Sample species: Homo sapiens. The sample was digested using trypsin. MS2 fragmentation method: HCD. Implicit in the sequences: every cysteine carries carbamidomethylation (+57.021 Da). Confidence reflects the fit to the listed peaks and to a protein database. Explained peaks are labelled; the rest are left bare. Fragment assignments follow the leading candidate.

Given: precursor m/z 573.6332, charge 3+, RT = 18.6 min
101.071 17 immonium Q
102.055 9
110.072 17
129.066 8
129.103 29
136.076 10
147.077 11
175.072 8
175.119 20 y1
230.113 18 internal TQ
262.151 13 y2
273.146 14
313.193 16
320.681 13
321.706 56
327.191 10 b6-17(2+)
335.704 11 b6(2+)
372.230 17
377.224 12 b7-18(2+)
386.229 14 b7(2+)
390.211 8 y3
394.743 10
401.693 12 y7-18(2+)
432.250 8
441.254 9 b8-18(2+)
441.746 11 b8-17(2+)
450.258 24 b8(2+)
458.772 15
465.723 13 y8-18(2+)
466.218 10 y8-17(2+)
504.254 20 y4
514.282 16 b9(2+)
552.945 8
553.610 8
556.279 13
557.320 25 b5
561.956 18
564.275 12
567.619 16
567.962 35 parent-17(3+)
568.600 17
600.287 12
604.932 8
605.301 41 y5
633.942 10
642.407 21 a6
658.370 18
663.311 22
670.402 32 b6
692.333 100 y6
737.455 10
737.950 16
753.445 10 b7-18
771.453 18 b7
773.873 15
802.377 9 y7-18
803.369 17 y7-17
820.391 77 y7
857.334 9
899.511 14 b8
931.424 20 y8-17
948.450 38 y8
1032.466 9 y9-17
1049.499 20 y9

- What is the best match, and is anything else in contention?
  RKGSQITQQSTNQSR
Assignment confidence: high